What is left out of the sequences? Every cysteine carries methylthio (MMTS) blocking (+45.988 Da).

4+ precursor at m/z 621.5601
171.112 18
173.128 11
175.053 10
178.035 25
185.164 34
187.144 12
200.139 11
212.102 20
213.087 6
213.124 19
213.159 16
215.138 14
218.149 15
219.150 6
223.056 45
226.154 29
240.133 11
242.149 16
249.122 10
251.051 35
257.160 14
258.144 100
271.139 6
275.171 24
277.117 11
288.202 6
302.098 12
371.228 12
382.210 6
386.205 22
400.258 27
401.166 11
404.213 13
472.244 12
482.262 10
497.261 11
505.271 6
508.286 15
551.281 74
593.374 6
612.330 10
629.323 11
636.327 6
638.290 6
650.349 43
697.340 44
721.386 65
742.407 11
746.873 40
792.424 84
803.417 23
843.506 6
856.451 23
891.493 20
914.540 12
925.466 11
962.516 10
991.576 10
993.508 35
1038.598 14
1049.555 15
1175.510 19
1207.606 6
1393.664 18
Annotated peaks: 258.144 -> y2-17, 792.424 -> y7, 551.281 -> y4, 721.386 -> y6, 223.056 -> a2, 650.349 -> y5, 251.051 -> b2, 226.154 -> internal PK, 275.171 -> y2, 386.205 -> y3-18, 891.493 -> y8, 1175.510 -> b11-18, 171.112 -> internal VA, 242.149 -> internal VAA, 1049.555 -> y10, 257.160 -> y2-18, 404.213 -> y3, 277.117 -> internal FE, 249.122 -> internal FE-28, 612.330 -> internal PKPTST
Proposed peptide: CTPKPTSTTETVAASAVAAVFEQK - fairly high
Modifications: only the fixed ones
Elemental formula: C106H175N27O37S2
Explained intensity: 51%
Source protein: Pyruvate kinase 1 (CDC19, P00549)
Neutral mass: 2482.211 Da
Stretches of unproven order: C1-T2, P3-A14, S15-A16, Q23-K24

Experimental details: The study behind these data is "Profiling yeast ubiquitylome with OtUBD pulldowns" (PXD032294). Sampled organism(s): Saccharomyces cerevisiae. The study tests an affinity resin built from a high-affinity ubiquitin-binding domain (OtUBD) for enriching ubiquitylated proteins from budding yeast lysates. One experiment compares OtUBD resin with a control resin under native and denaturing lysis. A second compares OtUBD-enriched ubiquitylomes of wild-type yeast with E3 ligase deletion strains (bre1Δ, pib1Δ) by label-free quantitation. Sample conditions: material: whole cell lysate, affinity pulldown eluate; medium: YPD; time: mid-exponential phase. Proteins were cut into peptides with trypsin. The mass spectrometer was Q Exactive.